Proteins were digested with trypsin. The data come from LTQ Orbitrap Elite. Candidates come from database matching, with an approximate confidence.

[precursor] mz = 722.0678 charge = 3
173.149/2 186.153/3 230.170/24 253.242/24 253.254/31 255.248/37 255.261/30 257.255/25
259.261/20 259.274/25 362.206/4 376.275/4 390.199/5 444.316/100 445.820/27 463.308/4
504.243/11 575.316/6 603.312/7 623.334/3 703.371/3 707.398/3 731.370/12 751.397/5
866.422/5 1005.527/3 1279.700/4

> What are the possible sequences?
[TMT6plex]-C[Carbamidomethyl]NVQPIK[TMT6plex]DQC[Carbamidomethyl]SK[TMT6plex]
Est. probability: 0.99

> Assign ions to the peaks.
230.17 = tag ion, 362.21 = a1, 376.28 = y1, 390.20 = b1, 463.31 = y2, 504.24 = b2, 575.32 = a3, 603.31 = b3, 623.33 = y3, 703.37 = a4, 707.40 = b8^2, 731.37 = b4, 751.40 = y4, 866.42 = y5

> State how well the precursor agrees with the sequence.
From the calculated m/z, 722.0656, an error of +3.1 ppm follows.

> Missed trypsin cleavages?
1 left uncut: after K7.